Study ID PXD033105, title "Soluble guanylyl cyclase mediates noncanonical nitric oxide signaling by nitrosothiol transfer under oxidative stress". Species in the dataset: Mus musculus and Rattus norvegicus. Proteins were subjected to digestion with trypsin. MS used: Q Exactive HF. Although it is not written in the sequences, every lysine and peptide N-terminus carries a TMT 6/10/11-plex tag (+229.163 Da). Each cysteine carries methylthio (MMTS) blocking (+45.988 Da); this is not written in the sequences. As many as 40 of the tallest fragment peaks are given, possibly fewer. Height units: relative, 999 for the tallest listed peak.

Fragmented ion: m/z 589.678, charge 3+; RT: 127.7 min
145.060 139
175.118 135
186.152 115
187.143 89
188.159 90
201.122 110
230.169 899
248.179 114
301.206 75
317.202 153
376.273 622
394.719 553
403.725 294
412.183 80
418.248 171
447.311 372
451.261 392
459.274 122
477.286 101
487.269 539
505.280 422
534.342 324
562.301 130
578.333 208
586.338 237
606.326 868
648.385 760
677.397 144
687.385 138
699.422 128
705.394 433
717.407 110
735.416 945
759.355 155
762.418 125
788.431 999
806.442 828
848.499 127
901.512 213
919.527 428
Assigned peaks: y1 +K (376.27), y2 +A (447.31), y3 +S (534.34), y5 +GG (648.39), y6 +S (735.42), y7 +L (848.50), b1 +S (317.20), b2 +T (418.25), b3 +S (505.28), b4 +T (606.33), b5 +V (705.39), b6 +T (806.44), b7 +L (919.53), y6-H2O (717.41), b3-H2O (487.27), b5-H2O (687.39), b6-H2O (788.43), b7-H2O (901.51), a3 (477.29), a4 (578.33), a5 (677.40), internal SG (145.06), internal TV (201.12), intact tag (230.17)
Peptide call: STSTVTLLSGGSAK
Confidence: near certain, 99%
Alternative assignments: none found
Mods: only the fixed ones
Chemical formula: C70[13C]8H137N17[15N]2O26
Calculated monoisotopic mass: 1766.0191 Da
Explained intensity: 78%
Bond coverage: 12 of 13
Precursor neutral mass: 1766.012 Da
Residues whose order the peaks leave open: none